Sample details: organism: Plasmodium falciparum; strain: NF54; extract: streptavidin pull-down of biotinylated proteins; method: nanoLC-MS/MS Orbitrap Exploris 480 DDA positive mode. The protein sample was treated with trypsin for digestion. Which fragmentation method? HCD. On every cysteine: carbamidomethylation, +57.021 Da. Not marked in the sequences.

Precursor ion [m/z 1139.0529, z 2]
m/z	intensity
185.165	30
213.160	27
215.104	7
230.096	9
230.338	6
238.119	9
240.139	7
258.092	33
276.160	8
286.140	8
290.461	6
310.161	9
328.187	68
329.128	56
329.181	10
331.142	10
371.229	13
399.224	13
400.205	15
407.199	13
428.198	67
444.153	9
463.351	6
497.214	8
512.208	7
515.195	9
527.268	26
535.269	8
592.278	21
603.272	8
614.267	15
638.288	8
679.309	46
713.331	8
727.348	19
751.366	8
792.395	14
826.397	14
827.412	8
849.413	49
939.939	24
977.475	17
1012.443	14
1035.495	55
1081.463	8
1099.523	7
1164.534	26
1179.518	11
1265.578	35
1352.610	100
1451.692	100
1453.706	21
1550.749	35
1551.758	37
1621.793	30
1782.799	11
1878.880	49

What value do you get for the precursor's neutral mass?
Result 2276.091 Da; calc: (m/z − 1.00728) × 2.

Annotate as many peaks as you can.
a2 185.165
b2 213.160
internal VD 215.104
internal PC-CO 230.096
internal PC 258.092
y2 276.160
internal VDA 286.140
b3 328.187
internal APC 329.128
internal CAV 331.142
a4 371.229
b4 399.224
y3 407.199
internal PCAV 428.198
internal DAPC 444.153
internal PCAVV 527.268
y5 592.278
b6-H2O 638.288
y6 679.309
b7 727.348
y7 792.395
y8 849.413
y17++ 939.939
y9 1035.495
y10 1164.534
y11 1265.578
y12 1352.610
y13 1451.692
y14 1550.749
y14 M+1 1551.758
y15 1621.793
y17 1878.880

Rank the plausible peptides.
#1 LVDAPCAVVSTEWGLSGQMEK (confidence 99%)

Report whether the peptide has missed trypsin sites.
Zero missed sites.

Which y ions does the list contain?
y2, y3, y5, y6, y7, y8, y9, y10, y11, y12, y13, y14, y15 and y17.

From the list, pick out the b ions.
b2, b3, b4 and b7.

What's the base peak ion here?
The peak at m/z 1451.692 belongs to y13, i.e. the last 13 residues (VSTEWGLSGQMEK), charge 1+.